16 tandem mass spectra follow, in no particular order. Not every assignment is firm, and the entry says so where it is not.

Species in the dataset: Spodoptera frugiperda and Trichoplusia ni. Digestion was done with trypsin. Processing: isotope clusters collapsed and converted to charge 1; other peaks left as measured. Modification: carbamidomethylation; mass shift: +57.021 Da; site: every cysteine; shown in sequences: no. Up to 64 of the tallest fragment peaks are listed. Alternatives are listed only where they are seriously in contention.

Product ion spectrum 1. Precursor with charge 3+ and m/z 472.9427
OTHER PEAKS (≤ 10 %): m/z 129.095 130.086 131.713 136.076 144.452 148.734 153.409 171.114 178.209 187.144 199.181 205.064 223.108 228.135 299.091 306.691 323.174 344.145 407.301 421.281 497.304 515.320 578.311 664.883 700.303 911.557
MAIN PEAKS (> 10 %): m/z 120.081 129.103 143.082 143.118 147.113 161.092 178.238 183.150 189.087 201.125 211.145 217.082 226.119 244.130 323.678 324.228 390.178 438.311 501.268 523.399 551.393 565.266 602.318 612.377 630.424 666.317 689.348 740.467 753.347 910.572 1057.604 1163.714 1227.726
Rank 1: KVPLIISTGM[Oxidation]VDK
Posterior probability: 0.99
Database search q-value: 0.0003
Peak assignments:
- 129.103: y1-18
- 130.086: y1-17
- 147.113: y1
- 211.145: b2-17
- 244.130: y2-18
- 324.228: b6-17^2
- 421.281: b4-17
- 438.311: b4
- 501.268: y5-64
- 523.399: a5
- 551.393: b5
- 565.266: y5
- 602.318: y6-64
- 666.317: y6
- 689.348: y7-64
- 753.347: y7

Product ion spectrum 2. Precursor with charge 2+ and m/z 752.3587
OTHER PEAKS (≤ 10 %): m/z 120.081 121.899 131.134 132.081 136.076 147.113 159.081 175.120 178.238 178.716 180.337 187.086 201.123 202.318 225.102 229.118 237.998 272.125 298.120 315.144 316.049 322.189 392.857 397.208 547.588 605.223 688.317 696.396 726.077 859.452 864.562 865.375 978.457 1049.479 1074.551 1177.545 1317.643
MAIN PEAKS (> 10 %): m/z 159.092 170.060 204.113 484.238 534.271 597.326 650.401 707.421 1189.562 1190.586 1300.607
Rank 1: WQDTNYVLSSYK
Posterior probability: 0.99
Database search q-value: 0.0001
Peak assignments:
- 136.076: imm(Y)
- 147.113: y1
- 159.092: imm(W)
- 298.120: b2-17
- 315.144: b2
- 397.208: y3
- 484.238: y4
- 597.326: y5
- 696.396: y6
- 859.452: y7
- 1074.551: y9
- 1189.562: y10
- 1300.607: y11-17
- 1317.643: y11

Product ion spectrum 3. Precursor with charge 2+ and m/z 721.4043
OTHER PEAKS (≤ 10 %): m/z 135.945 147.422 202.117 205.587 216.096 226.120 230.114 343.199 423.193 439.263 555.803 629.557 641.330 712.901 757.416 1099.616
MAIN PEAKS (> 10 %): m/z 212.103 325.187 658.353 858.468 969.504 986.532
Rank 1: QTLIQTVPQNTAK
Posterior probability: 0.99
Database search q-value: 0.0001
Peak assignments:
- 202.117: a2
- 212.103: b2-18
- 216.096: NT internal
- 226.120: PQ internal
- 230.114: b2
- 325.187: b3-18
- 343.199: b3
- 439.263: b4-17
- 641.330: y6-17
- 658.353: y6
- 712.901: parent-17^2
- 757.416: y7
- 858.468: y8
- 969.504: y9-17
- 986.532: y9
- 1099.616: y10

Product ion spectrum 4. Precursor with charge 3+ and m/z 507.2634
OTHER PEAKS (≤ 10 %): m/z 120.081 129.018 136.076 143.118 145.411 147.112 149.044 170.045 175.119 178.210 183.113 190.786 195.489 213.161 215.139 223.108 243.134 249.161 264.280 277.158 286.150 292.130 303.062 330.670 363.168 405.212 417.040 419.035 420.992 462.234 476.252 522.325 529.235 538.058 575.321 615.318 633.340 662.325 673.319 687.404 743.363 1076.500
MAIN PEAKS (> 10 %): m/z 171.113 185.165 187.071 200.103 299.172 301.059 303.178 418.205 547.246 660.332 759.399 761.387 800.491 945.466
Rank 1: VAQYLGEVLEDQR
Posterior probability: 0.99
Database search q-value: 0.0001
Peak assignments:
- 136.076: imm(Y)
- 143.118: a2
- 171.113: b2
- 175.119: y1
- 185.165: VL-28 internal
- 187.071: GE internal
- 200.103: AQ internal
- 213.161: VL internal
- 215.139: LE-28 internal
- 243.134: LE internal
- 249.161: YL-28 internal
- 277.158: YL internal
- 286.150: y2-17
- 292.130: QY internal
- 299.172: b3
- 303.178: y2
- 330.670: y5^2
- 363.168: AQY internal
- 405.212: QYL internal
- 418.205: y3
- 462.234: b4
- 476.252: AQYL internal
- 529.235: y4-18
- 547.246: y4
- 575.321: b5
- 615.318: b6-17
- 660.332: y5
- 743.363: b7-18
- 759.399: y6
- 761.387: b7
- 945.466: y8

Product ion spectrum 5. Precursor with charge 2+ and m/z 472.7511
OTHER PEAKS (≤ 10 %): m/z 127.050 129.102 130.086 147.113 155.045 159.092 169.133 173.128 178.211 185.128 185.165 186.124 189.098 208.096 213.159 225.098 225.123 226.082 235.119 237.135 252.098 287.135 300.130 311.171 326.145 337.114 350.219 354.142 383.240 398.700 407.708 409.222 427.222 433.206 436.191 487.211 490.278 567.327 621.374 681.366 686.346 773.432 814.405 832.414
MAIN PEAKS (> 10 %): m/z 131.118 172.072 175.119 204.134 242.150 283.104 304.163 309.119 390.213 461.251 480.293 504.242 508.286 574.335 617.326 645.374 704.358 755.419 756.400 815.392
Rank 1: GNQALAWGK
Posterior probability: 0.99
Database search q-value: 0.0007
Peak assignments:
- 129.102: y1-18
- 130.086: y1-17
- 147.113: y1
- 155.045: b2-17
- 159.092: imm(W)
- 172.072: b2
- 186.124: y2-18
- 204.134: y2
- 283.104: b3-17
- 300.130: b3
- 354.142: b4-17
- 390.213: y3
- 461.251: y4
- 574.335: y5
- 645.374: y6
- 756.400: y7-17
- 773.432: y7

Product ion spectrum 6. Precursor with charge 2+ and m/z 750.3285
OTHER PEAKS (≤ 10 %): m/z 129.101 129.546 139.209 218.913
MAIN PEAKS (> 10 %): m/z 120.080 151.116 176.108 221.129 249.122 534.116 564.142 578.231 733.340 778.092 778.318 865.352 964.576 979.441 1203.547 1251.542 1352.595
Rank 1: FTGTDLSAESGDGDK
Posterior probability: 0.90
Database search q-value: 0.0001
Peak assignments:
- 120.080: imm(F)
- 129.101: y1-18
- 221.129: a2
- 249.122: b2
- 578.231: y6
- 778.318: y8
- 865.352: y9
- 1251.542: y13
- 1352.595: y14

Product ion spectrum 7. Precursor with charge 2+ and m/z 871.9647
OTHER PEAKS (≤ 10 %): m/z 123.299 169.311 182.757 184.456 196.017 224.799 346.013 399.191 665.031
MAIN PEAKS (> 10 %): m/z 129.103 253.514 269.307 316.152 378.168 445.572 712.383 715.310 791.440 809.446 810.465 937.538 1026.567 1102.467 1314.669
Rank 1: LSDITEFKPPPELEK
Posterior probability: 0.90
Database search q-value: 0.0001
Peak assignments:
- 129.103: y1-18
- 316.152: b3
- 378.168: TEF internal
- 712.383: y6
- 791.440: y7-18
- 809.446: y7
- 937.538: y8

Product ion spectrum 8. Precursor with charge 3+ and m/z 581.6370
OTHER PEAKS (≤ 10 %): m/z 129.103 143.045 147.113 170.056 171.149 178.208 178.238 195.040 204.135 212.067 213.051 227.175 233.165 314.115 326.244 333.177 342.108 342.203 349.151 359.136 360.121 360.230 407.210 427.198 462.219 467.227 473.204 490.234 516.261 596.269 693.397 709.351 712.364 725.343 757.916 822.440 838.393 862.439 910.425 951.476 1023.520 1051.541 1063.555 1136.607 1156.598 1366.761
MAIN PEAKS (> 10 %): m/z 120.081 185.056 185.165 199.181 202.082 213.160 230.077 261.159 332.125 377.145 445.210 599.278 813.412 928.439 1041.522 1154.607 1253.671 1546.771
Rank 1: DNFLVLLDTLHEEGK
Posterior probability: 0.99
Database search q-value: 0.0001
Peak assignments:
- 120.081: imm(F)
- 129.103: y1-18
- 147.113: y1
- 185.165: LV-28 internal
- 199.181: LL-28 internal
- 202.082: a2
- 204.135: y2
- 212.067: b2-18
- 213.051: b2-17
- 213.160: LV internal
- 227.175: LL internal
- 230.077: b2
- 233.165: FL-28 internal
- 261.159: FL internal
- 326.244: LVL internal
- 333.177: y3
- 342.203: LLD internal
- 349.151: a3
- 359.136: b3-18
- 360.121: b3-17
- 360.230: FLV internal
- 377.145: b3
- 407.210: y7^2
- 462.219: y4
- 467.227: DTLH internal
- 473.204: b4-17
- 490.234: b4
- 599.278: y5
- 712.364: y6
- 813.412: y7
- 910.425: y8-18
- 928.439: y8
- 1023.520: y9-18
- 1041.522: y9
- 1136.607: y10-18
- 1154.607: y10
- 1253.671: y11
- 1366.761: y12

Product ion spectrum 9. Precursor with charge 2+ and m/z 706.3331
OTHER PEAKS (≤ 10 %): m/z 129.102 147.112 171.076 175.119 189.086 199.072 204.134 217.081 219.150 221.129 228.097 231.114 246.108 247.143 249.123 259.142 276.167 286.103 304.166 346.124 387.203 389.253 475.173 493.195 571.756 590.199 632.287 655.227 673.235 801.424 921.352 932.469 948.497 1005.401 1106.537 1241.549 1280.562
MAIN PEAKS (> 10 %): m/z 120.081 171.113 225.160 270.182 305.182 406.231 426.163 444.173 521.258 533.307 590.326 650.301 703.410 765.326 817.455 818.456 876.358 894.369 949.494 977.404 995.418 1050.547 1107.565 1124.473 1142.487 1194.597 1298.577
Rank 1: IGVFTEDEDTTGK
Posterior probability: 0.99
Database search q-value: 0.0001
Peak assignments:
- 120.081: imm(F)
- 129.102: y1-18
- 147.112: y1
- 171.113: b2
- 189.086: DT-28 internal
- 199.072: DT-18 internal
- 204.134: y2
- 217.081: DT internal
- 219.150: VF-28 internal
- 221.129: FT-28 internal
- 231.114: FT-18 internal
- 247.143: VF internal
- 249.123: FT internal
- 270.182: b3
- 304.166: GVF internal
- 305.182: y3
- 346.124: TED internal
- 406.231: y4
- 493.195: FTED internal
- 521.258: y5
- 632.287: y6-18
- 650.301: y6
- 765.326: y7
- 876.358: y8-18
- 894.369: y8
- 977.404: y9-18
- 995.418: y9
- 1124.473: y10-18
- 1142.487: y10
- 1241.549: y11
- 1280.562: y12-18
- 1298.577: y12

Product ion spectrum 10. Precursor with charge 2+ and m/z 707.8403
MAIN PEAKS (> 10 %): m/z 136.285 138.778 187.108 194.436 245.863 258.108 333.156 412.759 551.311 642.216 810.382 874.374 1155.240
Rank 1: EQLAVHDAM[Oxidation]ASAR
Posterior probability: 0.60
Peak assignments:
- 258.108: b2
- 810.382: y8-64
- 874.374: y8

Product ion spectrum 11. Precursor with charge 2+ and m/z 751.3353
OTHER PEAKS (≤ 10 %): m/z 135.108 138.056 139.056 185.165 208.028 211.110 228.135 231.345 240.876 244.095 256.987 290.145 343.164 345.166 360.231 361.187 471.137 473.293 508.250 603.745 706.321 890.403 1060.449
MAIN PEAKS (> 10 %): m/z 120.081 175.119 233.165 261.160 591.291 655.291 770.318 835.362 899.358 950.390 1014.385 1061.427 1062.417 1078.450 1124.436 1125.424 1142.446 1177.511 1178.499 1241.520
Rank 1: FLVQDEDM[Oxidation]FADR
Posterior probability: 0.99
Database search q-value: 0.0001
Peak assignments:
- 120.081: imm(F)
- 175.119: y1
- 228.135: VQ internal
- 233.165: a2
- 244.095: QD internal
- 261.160: b2
- 290.145: y2
- 343.164: VQD internal
- 360.231: b3
- 361.187: y3
- 508.250: y4
- 591.291: y5-64
- 655.291: y5
- 706.321: y6-64
- 770.318: y6
- 835.362: y7-64
- 899.358: y7
- 950.390: y8-64
- 1014.385: y8
- 1078.450: y9-64
- 1124.436: y9-18
- 1125.424: y9-17
- 1142.446: y9
- 1177.511: y10-64
- 1241.520: y10

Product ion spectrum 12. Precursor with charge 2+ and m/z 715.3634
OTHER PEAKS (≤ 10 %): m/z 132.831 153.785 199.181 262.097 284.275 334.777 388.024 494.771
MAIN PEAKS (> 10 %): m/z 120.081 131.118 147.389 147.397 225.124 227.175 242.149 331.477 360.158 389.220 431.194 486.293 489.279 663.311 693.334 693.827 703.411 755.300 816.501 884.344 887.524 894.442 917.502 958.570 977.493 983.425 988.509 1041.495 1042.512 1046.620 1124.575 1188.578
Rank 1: LQFFFM[Oxidation]NPIEK
Posterior probability: 0.99
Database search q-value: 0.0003
Peak assignments:
- 120.081: imm(F)
- 225.124: b2-17
- 242.149: b2
- 389.220: b3
- 486.293: y4
- 894.442: y7
- 977.493: b8-64
- 1041.495: b8
- 1124.575: y9-64
- 1188.578: y9

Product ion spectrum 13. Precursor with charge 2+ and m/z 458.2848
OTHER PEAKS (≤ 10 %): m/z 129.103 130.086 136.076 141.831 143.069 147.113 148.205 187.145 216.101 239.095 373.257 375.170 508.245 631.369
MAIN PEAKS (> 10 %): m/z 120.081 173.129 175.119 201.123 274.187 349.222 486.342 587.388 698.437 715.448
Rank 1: SIQTIVVR
Posterior probability: 0.99
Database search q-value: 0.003
Peak assignments:
- 173.129: a2
- 175.119: y1
- 201.123: b2
- 274.187: y2
- 349.222: y6-18^2
- 373.257: y3
- 486.342: y4
- 587.388: y5
- 715.448: y6

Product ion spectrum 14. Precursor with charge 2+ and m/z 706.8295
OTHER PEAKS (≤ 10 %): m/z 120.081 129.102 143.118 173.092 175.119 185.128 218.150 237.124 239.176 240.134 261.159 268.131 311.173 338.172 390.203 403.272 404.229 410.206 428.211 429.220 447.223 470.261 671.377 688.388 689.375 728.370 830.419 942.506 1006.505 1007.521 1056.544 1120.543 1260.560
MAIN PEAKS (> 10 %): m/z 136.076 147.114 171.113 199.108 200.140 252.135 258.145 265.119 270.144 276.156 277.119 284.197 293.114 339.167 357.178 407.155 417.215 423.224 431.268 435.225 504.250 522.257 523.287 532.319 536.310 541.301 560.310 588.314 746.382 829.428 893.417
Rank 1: YENLM[Oxidation]GTPSWAK
Posterior probability: 0.99
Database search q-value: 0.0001
Peak assignments:
- 129.102: y1-18
- 136.076: imm(Y)
- 147.114: y1
- 200.140: y2-18
- 218.150: y2
- 265.119: a2
- 293.114: b2
- 339.167: ENL-18 internal
- 357.178: ENL internal
- 404.229: y3
- 407.155: b3
- 588.314: y5
- 728.370: y7-18
- 746.382: y7
- 893.417: y8
- 942.506: y9-64
- 1006.505: y9
- 1056.544: y10-64
- 1120.543: y10

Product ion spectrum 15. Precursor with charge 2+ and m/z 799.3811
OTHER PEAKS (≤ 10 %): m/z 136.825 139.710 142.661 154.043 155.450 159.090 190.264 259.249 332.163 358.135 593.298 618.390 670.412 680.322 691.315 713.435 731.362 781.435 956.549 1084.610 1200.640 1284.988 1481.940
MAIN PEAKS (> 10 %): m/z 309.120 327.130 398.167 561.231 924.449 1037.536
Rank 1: [Gln->pyro-Glu]-QSQAYIPFSLMDSK
Posterior probability: 0.90
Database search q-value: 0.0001
Peak assignments:
- 309.120: b3-18
- 327.130: b3
- 332.163: PFS internal
- 398.167: b4
- 561.231: b5
- 593.298: y5
- 680.322: y6
- 691.315: PFSLMD internal
- 924.449: y8
- 1037.536: y9

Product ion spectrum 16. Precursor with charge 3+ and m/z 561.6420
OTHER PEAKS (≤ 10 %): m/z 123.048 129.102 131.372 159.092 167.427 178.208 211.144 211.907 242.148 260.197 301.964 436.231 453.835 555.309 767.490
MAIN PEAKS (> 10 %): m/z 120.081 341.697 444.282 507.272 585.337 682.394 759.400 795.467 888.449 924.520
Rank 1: RVITDPLEWEPSLK
Posterior probability: 0.90
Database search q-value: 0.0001
Peak assignments:
- 120.081: b2-17^2
- 129.102: y1-18
- 159.092: imm(W)
- 211.144: PL internal
- 260.197: y2
- 341.697: b6^2
- 444.282: y4
- 555.309: y5-18
- 585.337: b5
- 682.394: b6
- 759.400: y6
- 795.467: b7
- 888.449: y7
- 924.520: b8